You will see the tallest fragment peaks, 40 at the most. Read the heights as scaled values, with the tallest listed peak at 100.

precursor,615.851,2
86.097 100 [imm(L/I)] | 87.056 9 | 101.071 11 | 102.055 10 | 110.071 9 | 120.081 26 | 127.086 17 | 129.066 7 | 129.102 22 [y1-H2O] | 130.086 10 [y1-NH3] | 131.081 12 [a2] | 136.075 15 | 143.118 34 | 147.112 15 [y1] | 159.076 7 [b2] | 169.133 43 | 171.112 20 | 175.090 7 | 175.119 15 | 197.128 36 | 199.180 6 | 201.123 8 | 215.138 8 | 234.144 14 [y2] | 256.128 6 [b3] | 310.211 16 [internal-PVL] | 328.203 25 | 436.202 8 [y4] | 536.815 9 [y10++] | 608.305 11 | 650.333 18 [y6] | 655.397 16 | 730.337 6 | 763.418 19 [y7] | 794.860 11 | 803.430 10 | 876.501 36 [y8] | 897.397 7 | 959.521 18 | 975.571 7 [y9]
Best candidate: SAPVLLTLSDSK, probability 0.99
Formula: C54H95N13O19; Monoisotopic mass: 1229.6867 Da; Backbone bonds with an ion: 8 of 11; Protein: Retinoblastoma-binding protein 5 (RBBP5, A0A671XZT9); Neutral mass: 1229.687 Da; Residues the ladder does not order: S1-A2, T7-L8, S9-D10

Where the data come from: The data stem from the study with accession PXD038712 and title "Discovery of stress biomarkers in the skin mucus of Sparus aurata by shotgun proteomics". Sample from Sparus aurata. enzyme=trypsin. MS/MS acquired on Q Exactive.